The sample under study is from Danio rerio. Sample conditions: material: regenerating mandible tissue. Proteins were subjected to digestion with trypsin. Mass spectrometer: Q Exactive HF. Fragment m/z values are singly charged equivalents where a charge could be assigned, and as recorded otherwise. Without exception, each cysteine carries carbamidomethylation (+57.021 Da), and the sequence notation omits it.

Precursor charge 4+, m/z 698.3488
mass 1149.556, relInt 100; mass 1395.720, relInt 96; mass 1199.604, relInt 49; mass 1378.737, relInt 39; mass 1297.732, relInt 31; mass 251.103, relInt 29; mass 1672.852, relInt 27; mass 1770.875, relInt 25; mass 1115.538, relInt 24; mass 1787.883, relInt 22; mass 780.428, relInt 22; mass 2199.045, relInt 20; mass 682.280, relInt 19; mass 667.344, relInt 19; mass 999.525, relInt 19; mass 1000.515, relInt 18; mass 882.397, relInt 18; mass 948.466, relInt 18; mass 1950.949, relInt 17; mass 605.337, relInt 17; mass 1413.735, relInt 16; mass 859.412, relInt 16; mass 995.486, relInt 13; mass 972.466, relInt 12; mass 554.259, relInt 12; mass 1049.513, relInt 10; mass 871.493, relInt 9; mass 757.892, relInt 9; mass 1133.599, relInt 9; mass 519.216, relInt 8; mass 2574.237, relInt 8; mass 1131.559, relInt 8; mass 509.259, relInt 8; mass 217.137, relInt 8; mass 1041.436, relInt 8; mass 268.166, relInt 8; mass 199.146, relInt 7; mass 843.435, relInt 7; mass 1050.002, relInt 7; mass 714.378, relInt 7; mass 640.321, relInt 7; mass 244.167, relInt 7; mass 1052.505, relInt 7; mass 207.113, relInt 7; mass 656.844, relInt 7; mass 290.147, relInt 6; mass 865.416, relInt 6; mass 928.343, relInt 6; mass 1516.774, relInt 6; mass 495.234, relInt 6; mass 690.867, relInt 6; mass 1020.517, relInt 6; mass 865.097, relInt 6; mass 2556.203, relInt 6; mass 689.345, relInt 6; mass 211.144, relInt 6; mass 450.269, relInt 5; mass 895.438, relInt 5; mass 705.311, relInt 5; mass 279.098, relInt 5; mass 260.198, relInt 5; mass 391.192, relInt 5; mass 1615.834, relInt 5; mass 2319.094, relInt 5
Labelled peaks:
ion	m/z
y8(2+)	495.234
y10 +PI	1199.604
y11(2+) +L	656.844
y12 +T	1413.735
y13(2+) +T	757.892
y14 +T	1615.834
y15 +G	1672.852
y16 +N[Deamidated]	1787.883
y17 +Y	1950.949
y18(2+) +F	1049.513
y19 +T	2199.045
b2 +VV	199.146
y12-18	1395.720
y16-17	1770.875
y20-17	2319.094
y23-18	2574.237
First choice: VVNAAHTFYN[Deamidated]GTTTLPISEEDRTPR
Conf.: fairly high, 95%
Elemental formula: C121H188N34O42
Monoisotopic mass: 2789.3620 Da
Precursor mass error: +1.5 ppm
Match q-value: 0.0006
Source protein: GMP synthase [glutamine-hydrolyzing] (gmps, B8JLW8)
Protein positions: 295-319
Neutral mass: 2789.366 Da